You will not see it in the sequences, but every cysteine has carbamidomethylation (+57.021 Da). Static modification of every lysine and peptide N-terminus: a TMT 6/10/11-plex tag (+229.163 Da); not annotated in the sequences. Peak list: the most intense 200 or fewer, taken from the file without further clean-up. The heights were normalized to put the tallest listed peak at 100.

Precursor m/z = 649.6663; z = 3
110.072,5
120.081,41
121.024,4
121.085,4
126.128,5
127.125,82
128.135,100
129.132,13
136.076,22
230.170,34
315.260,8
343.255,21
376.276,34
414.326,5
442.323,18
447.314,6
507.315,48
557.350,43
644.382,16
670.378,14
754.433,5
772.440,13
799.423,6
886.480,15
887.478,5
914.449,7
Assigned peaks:
376.276  y1 +K
507.315  y2 +M
670.378  y3 +Y
799.423  y4 +E
914.449  y5 +D
343.255  b1 +L
442.323  b2 +V
557.350  b3 +D
644.382  b4 +S
772.440  b5 +Q
886.480  b6 +N
754.433  b5-H2O
315.260  a1
414.326  a2
120.081  imm. F
136.076  imm. Y
230.170  tag ion
126.128  tag reporter
127.125  tag reporter
128.135  tag reporter
129.132  tag reporter
121.085  imm. F M+1
887.478  b6 M+1
Peptide call: LVDSQNFDEYMK [0.99]
Molecular formula: C81[13C]8H137N17[15N]2O27S | Calculated monoisotopic mass: 1945.9861 Da | Precursor error: -4.6 ppm

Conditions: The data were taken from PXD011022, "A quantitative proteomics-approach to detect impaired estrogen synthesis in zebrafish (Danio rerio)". Organism(s): Danio rerio. Conditions of this sample: material: liver; time: 21 days exposure. The protein sample was treated with trypsin for digestion. Data were collected on Q Exactive.